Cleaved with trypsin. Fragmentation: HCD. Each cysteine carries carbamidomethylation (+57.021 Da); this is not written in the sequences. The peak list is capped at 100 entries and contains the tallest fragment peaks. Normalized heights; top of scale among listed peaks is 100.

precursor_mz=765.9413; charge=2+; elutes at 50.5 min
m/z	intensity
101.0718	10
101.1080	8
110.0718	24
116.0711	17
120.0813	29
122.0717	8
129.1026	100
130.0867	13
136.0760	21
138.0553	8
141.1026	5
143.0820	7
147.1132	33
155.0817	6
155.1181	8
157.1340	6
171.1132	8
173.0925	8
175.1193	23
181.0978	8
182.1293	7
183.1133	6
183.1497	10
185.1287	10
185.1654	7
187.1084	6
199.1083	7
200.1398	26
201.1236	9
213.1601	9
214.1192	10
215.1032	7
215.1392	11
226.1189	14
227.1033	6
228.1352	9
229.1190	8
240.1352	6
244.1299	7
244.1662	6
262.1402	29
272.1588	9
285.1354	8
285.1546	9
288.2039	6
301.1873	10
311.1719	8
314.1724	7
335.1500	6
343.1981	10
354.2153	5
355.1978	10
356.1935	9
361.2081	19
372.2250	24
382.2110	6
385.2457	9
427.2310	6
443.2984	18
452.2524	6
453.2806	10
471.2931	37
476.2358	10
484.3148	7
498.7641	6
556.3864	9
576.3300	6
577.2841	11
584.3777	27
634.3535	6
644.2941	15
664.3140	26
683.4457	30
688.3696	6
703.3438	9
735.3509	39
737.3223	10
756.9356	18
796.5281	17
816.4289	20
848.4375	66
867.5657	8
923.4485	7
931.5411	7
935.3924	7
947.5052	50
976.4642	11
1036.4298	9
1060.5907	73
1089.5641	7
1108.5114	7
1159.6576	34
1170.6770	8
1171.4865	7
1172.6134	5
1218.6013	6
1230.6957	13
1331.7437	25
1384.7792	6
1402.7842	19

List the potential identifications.
KATAVLVIASTDVDK
Posterior probability: 99%
Competing matches: nothing close

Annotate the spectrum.
101.1080 -> a1+, 129.1026 -> y1-H2O+, 130.0867 -> y1-NH3+, 147.1132 -> y1+, 155.0817 -> internal AT-H2O, 157.1340 -> internal IA-CO, 171.1132 -> internal AV, 173.0925 -> internal AT, 182.1293 -> b2-H2O+, 183.1133 -> b2-NH3+, 185.1287 -> internal IA, 185.1654 -> internal VL-CO, 187.1084 -> internal DV-CO, 200.1398 -> b2+, 213.1601 -> internal VL, 215.1032 -> internal DV, 244.1299 -> y2-H2O+, 262.1402 -> y2+, 272.1588 -> internal TAV, 301.1873 -> b3+, 343.1981 -> y3-H2O+, 354.2153 -> b4-H2O+, 355.1978 -> b4-NH3+, 361.2081 -> y3+, 372.2250 -> b4+, 385.2457 -> internal TAVL, 443.2984 -> a5+, 453.2806 -> b5-H2O+, 471.2931 -> b5+, 476.2358 -> y4+, 556.3864 -> a6+, 577.2841 -> y5+, 584.3777 -> b6+, 664.3140 -> y6+, 683.4457 -> b7+, 735.3509 -> y7+, 756.9356 -> p-H2O++, 796.5281 -> b8+, 848.4375 -> y8+, 867.5657 -> b9+, 947.5052 -> y9+, 1060.5907 -> y10+, 1159.6576 -> y11+, 1170.6770 -> b12+, 1230.6957 -> y12+, 1331.7437 -> y13+, 1384.7792 -> b14+, 1402.7842 -> y14+

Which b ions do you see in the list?
b2, b3, b4, b5, b6, b7, b8, b9, b12 and b14.

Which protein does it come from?
Eukaryotic translation initiation factor 2A (EIF2A, Q9BY44), residues 231 to 245.